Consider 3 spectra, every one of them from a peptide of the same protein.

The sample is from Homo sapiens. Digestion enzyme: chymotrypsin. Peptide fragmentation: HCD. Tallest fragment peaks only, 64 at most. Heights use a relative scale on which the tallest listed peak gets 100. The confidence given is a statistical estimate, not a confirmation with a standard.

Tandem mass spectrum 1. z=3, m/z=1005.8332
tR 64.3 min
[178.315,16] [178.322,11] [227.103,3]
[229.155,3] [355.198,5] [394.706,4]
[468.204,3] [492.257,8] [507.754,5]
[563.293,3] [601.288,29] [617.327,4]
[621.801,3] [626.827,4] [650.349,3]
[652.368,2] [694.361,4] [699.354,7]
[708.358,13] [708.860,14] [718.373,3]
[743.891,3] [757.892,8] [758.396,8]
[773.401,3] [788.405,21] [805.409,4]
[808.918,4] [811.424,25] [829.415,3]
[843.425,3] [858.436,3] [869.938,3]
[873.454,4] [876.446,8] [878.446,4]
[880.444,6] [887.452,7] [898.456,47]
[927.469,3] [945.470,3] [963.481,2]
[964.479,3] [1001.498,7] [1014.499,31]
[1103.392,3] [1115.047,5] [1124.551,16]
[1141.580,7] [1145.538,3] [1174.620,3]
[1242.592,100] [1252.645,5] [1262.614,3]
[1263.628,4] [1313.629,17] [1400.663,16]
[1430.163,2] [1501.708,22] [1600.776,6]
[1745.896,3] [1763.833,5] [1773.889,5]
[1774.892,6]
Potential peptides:
1. MQRGQPLSPEKYVTSAPMPEPQAPGRY - 99%
Fragment assignments:
internal PE 227.103
internal PEK 355.198
y7^2+ 394.706
y4 492.257
y9^2+ 507.754
y5 563.293
b5 601.288
internal PEKYV 617.327
y11^2+ 621.801
b11^2+ 626.827
internal PLSPEK 652.368
b12-18^2+ 699.354
b12^2+ 708.358
b12^2+ 13C 708.860
internal PEKYVT 718.373
b13^2+ 757.892
b13^2+ 13C 758.396
y7 788.405
b7 811.424
b15-17^2+ 843.425
b16-18^2+ 878.446
b8-18 880.444
b16^2+ 887.452
b8 898.456
b17-17^2+ 927.469
b18^2+ 1001.498
y9 1014.499
b10 1124.551
y10 1145.538
y11 1242.592
b11 1252.645
b23^2+ 1262.614
y23-17^2+ 1263.628
y12 1313.629
y13 1400.663
y14 1501.708
y15 1600.776
a16 1745.896
y16 1763.833
b16 1773.889
b16 13C 1774.892

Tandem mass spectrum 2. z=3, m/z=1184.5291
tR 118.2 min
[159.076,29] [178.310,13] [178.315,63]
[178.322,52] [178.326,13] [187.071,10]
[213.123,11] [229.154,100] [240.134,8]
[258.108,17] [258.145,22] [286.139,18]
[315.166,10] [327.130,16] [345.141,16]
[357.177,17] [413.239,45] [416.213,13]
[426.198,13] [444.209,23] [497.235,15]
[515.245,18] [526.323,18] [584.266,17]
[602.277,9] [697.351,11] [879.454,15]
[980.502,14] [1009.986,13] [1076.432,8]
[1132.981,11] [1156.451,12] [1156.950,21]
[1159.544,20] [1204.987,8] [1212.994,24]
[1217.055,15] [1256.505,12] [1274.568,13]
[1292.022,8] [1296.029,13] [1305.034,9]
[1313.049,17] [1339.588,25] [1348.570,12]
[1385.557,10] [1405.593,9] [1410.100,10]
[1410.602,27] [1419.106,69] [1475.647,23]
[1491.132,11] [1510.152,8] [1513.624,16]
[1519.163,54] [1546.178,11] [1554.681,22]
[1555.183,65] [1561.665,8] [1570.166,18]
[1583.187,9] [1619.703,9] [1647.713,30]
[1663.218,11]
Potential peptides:
1. SAVGEASIC(+57.02)EDDWNSGERFTC(+57.02)TVTHTDLPSPL - 99%
Fragment assignments:
b2 159.076
internal GE 187.071
y2 229.154
b3-18 240.134
internal GEA 258.108
b3 258.145
internal VGE 286.139
b4 315.166
internal GEAS 345.141
internal AVGE 357.177
y4 413.239
a5 416.213
b5-18 426.198
b5 444.209
b6-18 497.235
b6 515.245
y5 526.323
b7-18 584.266
b7 602.277
b8-18 697.351
y8 879.454
y9 980.502
y20^2+ 1159.544
y21^2+ 1217.055
y22^2+ 1274.568
b25^2+ 1405.593
y24-18^2+ 1410.100
y24-17^2+ 1410.602
y24^2+ 1419.106
y25^2+ 1475.647
y26-18^2+ 1510.152
b27^2+ 1513.624
y26^2+ 1519.163
y27-17^2+ 1546.178
y27^2+ 1554.681
y27^2+ 13C 1555.183
b28-17^2+ 1561.665
b28^2+ 1570.166
y29^2+ 1647.713

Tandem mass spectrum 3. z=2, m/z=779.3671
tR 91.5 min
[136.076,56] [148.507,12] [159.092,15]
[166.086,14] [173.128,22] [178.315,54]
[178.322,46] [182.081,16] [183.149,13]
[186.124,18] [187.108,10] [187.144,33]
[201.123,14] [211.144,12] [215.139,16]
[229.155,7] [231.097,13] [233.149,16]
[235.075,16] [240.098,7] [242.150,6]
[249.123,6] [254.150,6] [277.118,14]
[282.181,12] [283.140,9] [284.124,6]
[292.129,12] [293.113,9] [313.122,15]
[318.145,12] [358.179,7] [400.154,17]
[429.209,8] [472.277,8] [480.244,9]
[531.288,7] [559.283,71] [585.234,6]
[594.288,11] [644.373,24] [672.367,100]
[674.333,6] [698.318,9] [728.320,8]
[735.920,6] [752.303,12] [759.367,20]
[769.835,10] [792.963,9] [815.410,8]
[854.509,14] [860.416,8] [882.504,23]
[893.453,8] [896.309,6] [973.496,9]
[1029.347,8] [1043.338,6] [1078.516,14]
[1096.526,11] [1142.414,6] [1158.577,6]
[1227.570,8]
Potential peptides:
1. TIKESDWLGQSM(+15.99)F - 99%
Fragment assignments:
imm W 159.092
y1 166.086
a2 187.144
b2 215.139
y2-64 249.123
y2 313.122
y3 400.154
b4 472.277
y5 585.234
b6 674.333
y6 698.318
b7 860.416
b8 973.496
b10 1158.577

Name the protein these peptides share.
Immunoglobulin heavy constant mu (IGHM, P01871).

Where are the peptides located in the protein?
TIKESDWLGQSMF (183-195), SAVGEASICEDDWNSGERFTCTVTHTDLPSPL (283-314), MQRGQPLSPEKYVTSAPMPEPQAPGRY (366-392).

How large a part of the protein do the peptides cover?
covered=72; length=474 residues; coverage=15%